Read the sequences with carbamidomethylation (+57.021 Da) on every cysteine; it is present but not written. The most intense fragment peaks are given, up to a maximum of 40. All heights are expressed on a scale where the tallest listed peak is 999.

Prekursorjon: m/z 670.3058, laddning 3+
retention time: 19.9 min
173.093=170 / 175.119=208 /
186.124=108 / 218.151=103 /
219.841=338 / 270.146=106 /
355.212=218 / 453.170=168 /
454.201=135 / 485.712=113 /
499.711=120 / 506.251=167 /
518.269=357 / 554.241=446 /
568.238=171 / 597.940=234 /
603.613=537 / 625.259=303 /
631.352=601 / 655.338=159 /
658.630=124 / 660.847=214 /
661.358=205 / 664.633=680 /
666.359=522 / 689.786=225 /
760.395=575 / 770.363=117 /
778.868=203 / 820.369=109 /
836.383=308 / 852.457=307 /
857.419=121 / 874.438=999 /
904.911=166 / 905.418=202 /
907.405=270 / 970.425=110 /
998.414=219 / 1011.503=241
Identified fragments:
a2: 173.093
y1: 175.119
b4: 453.170
b8^2: 499.711
y8^2: 506.251
y4: 518.269
b9^2: 568.238
y14^3: 603.613
b10^2: 625.259
y5: 631.352
parent-NH3^3: 664.633
b11^2: 689.786
y6: 760.395
y12-NH3^2: 770.363
y12^2: 778.868
b7-H2O: 820.369
y13^2: 836.383
y7-NH3: 857.419
y7: 874.438
y14^2: 904.911
y14^2+i: 905.418
b8: 998.414
y8: 1011.503
Interpretation: AEHDRQTCHNELNQTR
Assignment confidence: secure
Not ruled out: none in contention
Modifications: only the fixed ones
Precursor error: +1.3 ppm
Explained intensity: 65%
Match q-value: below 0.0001
Neutral mass: 2007.896 Da
Order not fixed by the main ion series: A1-E2, R5-C8, N13-T15

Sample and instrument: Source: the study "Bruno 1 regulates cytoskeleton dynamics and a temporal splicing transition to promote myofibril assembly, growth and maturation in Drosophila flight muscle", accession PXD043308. Biological source: Drosophila melanogaster. Recorded for this sample: material: flight muscle. Proteolysis was carried out with trypsin. Run on Q Exactive HF, fragmented with HCD.